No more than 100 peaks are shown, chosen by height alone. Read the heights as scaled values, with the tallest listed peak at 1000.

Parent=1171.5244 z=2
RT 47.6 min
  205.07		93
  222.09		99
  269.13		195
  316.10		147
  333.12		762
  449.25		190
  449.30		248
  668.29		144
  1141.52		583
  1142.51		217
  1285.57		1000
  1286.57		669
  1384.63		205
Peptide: M(ox)GQLFSDYVGSPITC(cam)TC(cam)FSR
P(correct): 0.90
Close rivals: none
Molecular formula: C100H152N26O33S3
Bond coverage: 4 of 19
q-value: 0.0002
From protein: WD repeat domain-containing protein 83 (WDR83, Q9BRX9)
Residues the ladder does not order: M1-G2, L4-V9, G10-S11, P12-R20
Fragment annotation: 205.07 -> b2, 269.13 -> b3-CH4SO, 316.10 -> b3-NH3, 333.12 -> b3, 1141.52 -> y9, 1285.57 -> y11, 1286.57 -> y11 iso1

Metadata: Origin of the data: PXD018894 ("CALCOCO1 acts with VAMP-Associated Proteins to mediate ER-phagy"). The sample material stems from Homo sapiens. Experimental condition: strain: Flp-In T-REx HEK293; material: cell lysate; genotype: stable expression of EGFP-CALCOCO1; treatment: bait: EGFP-CALCOCO1; extract: GFP immunoprecipitate. The digest was prepared with trypsin. The mass spectrometer used was Q Exactive, with HCD as the fragmentation method.